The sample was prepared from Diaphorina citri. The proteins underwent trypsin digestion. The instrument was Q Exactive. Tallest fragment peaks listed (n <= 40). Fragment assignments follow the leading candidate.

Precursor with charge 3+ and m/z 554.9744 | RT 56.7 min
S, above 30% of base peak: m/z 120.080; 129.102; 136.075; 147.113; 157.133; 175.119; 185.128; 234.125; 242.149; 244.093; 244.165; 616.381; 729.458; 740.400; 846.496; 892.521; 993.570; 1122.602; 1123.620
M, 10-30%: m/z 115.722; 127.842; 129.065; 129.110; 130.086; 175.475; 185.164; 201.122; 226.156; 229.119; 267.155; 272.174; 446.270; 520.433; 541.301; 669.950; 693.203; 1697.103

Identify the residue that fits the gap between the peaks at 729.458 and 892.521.
gap=163.063; residue=tyrosine (Y); residue mass=163.063

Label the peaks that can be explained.
- 175.119: y1 +R
- 616.381: y5
- 729.458: y6 +L
- 892.521: y7 +Y
- 993.570: y8 +T
- 1122.602: y9 +E
- 185.128: b2 +LA
- 242.149: b3 +G
- 541.301: b6 +ADI
- 157.133: a2
- 129.065: internal AG
- 201.122: internal DI-CO
- 229.119: internal DI
- 244.093: internal GAD
- 136.075: immonium Y

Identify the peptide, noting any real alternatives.
LAGADIETYLLEKAR
Certainty: secure, 99%

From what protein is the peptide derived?
Myosin heavy chain, muscle-like isoform X2 (LOC103524328, A0A3Q0JLG5), residues 258 to 272.

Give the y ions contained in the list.
y1, y5, y6, y7, y8 and y9.